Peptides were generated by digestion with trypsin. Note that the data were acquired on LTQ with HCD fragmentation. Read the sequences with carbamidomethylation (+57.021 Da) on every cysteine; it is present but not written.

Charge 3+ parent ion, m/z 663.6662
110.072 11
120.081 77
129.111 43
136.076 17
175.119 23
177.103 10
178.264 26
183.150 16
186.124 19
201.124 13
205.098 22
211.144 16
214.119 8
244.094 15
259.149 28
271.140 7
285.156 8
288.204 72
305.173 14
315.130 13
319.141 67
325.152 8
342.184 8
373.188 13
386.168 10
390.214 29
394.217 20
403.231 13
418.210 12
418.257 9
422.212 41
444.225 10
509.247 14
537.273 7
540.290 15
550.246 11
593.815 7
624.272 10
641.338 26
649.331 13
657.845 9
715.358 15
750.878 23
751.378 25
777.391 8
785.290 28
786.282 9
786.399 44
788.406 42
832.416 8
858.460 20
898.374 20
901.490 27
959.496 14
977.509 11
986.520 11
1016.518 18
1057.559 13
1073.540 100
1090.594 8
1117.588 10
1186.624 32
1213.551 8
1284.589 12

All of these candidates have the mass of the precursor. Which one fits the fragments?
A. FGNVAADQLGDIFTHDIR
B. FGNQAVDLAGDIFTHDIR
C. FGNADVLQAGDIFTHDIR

Answer: A (FGNVAADQLGDIFTHDIR). Matched ions (b and y): 19 for A, 12 for B and 12 for C.

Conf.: 0.99
Peak annotations: 110.072 imm(H); 120.081 imm(F); 175.119 y1; 177.103 a2; 186.124 int(NV-CO); 205.098 b2; 214.119 int(NV); 244.094 int(DQ); 271.140 int(GNV); 285.156 int(NVA); 288.204 y2; 315.130 int(ADQ); 319.141 b3; 386.168 int(AADQ); 390.214 a4; 403.231 y3; 418.210 b4; 537.273 y9++; 540.290 y4; 593.815 y10++; 641.338 y5; 649.331 y11-NH3++; 657.845 y11++; 715.358 y12++; 750.878 y13++; 751.378 y13++ 13C; 777.391 y14-H2O++; 786.399 y14++; 788.406 y6; 901.490 y7; 1016.518 y8; 1073.540 y9; 1186.624 y10